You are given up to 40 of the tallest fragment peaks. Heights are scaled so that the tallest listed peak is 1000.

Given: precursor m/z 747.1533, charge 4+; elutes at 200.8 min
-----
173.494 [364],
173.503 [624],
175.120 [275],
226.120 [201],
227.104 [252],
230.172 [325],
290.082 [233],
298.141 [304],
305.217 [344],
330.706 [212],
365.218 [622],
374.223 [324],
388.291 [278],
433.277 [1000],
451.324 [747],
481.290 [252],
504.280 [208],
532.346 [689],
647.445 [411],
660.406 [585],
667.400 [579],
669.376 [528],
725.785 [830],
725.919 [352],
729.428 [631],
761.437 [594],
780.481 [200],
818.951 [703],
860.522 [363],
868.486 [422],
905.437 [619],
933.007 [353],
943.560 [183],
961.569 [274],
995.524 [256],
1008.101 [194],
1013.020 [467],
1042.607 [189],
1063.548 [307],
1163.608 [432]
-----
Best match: (+304.21)-QVQSLTC(+57.02)EVDALK(+304.21)GTNESLER
Certainty: 99%
PTMs: a TMTpro tag on the N-terminus, carbamidomethylation on C7 and a TMTpro tag on K13
Chemical formula: C113[13C]14H215N31[15N]4O44S
Calculated mass: 2984.5734 Da
From protein: Vimentin (Vim, P20152)
Residues the ladder does not order: S4-L5, G14-E17, S18-E20
Peak annotations:
175.120 y1
290.082 int. C(+57.02)E
305.217 whole tag
433.277 b1
504.280 y4
532.346 b2
660.406 b3
669.376 y9^2+
725.919 y10^2+
729.428 b4-H2O
761.437 y11^2+
818.951 y12^2+
860.522 b5
868.486 y13^2+
905.437 y8
933.007 y14^2+
943.560 b6-H2O
961.569 b6
1013.020 y15^2+
1063.548 y16^2+
1163.608 y18^2+

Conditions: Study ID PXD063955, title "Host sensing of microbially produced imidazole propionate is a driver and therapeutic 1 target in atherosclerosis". Sample organism: Mus musculus. Digestion of the proteins employed trypsin. Spectra were acquired by HCD fragmentation; the instrument was Orbitrap Fusion.